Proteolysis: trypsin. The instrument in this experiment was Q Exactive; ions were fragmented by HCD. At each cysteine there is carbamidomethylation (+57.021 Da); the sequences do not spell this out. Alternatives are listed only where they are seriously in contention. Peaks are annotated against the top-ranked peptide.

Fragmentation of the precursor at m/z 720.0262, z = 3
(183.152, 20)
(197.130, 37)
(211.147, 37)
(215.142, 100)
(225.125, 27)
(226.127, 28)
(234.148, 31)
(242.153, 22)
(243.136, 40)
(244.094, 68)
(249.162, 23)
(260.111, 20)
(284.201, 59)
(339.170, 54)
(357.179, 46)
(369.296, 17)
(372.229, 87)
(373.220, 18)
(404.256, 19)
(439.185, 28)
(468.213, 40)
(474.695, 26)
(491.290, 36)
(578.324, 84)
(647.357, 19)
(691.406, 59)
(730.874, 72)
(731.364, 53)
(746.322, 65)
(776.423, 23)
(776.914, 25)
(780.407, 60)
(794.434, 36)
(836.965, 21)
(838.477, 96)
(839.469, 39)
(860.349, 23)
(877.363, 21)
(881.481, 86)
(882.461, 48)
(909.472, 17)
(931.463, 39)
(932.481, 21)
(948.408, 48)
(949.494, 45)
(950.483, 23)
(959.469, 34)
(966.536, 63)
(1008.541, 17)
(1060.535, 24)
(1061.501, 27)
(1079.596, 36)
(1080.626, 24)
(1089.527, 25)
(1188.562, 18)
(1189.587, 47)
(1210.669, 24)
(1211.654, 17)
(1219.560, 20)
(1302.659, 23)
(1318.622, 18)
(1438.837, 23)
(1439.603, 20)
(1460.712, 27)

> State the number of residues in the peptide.
It contains 20 residues.

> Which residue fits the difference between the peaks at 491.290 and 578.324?
The step is 87.034; serine (S) has residue mass 87.032 and matches it.

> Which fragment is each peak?
- y2, 234.148
- y4, 404.256
- y5, 491.290
- y6, 578.324
- y7, 691.406
- y8, 838.477
- y9, 966.536
- y11, 1210.669
- b2, 260.111
- b7, 746.322
- b8, 877.363
- b9, 948.408
- b8-NH3, 860.349

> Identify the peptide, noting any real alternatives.
MQDATAQMAMLQFISSGLSK
Confidence: confident, 99%
Lower-ranked matches: none in contention

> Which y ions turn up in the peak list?
y2, y4, y5, y6, y7, y8, y9 and y11.

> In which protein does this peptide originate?
Aconitate hydratase, mitochondrial (ACO2, Q99798), residues 98 to 117.

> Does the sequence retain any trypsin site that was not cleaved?
No missed cleavages.

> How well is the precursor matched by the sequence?
The calculated m/z equals 720.0162; accordingly, the error equals +13.9 ppm.